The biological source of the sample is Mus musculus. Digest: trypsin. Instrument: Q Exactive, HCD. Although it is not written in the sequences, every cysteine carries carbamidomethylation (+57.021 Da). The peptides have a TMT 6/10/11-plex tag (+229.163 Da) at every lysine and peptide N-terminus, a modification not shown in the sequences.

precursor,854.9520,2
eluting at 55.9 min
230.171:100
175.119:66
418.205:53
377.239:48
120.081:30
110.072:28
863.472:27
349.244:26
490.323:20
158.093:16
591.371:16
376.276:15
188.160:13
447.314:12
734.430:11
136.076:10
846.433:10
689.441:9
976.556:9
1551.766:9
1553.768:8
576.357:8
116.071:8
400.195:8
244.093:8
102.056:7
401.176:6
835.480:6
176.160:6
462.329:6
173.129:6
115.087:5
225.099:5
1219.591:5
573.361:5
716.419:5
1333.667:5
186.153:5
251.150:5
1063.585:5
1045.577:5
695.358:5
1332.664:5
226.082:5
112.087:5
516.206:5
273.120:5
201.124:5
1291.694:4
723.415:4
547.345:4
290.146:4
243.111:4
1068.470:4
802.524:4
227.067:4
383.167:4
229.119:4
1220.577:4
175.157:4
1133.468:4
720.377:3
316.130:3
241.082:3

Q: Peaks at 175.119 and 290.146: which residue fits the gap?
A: Here the gap is 115.027, a match for aspartate (D) with its residue mass of 115.027.

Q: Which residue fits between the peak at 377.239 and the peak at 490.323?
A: The gap equals 113.084 and corresponds to leucine or isoleucine (L/I), which has a residue mass of 113.084.

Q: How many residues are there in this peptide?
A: 12 residues.

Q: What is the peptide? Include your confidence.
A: FLTE[Methyl]ELSLDQDR
Estimated confidence: 90%

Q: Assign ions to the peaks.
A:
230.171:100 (intact tag)
175.119:66 (y1)
418.205:53 (y3)
377.239:48 (b1)
120.081:30 (imm F)
110.072:28 (?)
863.472:27 (b5)
349.244:26 (a1)
490.323:20 (b2)
158.093:16 (y1-NH3)
591.371:16 (b3)
376.276:15 (?)
188.160:13 (?)
447.314:12 (?)
734.430:11 (b4)
136.076:10 (?)
846.433:10 (y7)
689.441:9 (?)
976.556:9 (b6)
1551.766:9 (?)
1553.768:8 (?)
576.357:8 (?)
116.071:8 (?)
400.195:8 (y3-H2O)
244.093:8 (int. DQ)
102.056:7 (imm E)
401.176:6 (y3-NH3)
835.480:6 (a5)
176.160:6 (?)
462.329:6 (a2)
173.129:6 (int. LS-CO)
115.087:5 (?)
225.099:5 (?)
1219.591:5 (y10)
573.361:5 (b3-H2O)
716.419:5 (b4-H2O)
1333.667:5 (y11 isotope)
186.153:5 (?)
251.150:5 (?)
1063.585:5 (b7)
1045.577:5 (b7-H2O)
695.358:5 (?)
1332.664:5 (y11)
226.082:5 (?)
112.087:5 (imm R-NH3)
516.206:5 (y4-NH3)
273.120:5 (y2-NH3)
201.124:5 (int. LS)
1291.694:4 (b9)
723.415:4 (?)
547.345:4 (?)
290.146:4 (y2)
243.111:4 (?)
1068.470:4 (?)
802.524:4 (?)
227.067:4 (?)
383.167:4 (?)
229.119:4 (int. LD)
1220.577:4 (?)
175.157:4 (?)
1133.468:4 (?)
720.377:3 (?)
316.130:3 (?)
241.082:3 (?)

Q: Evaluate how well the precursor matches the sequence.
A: The computed m/z is 854.9514; the error is therefore +0.7 ppm.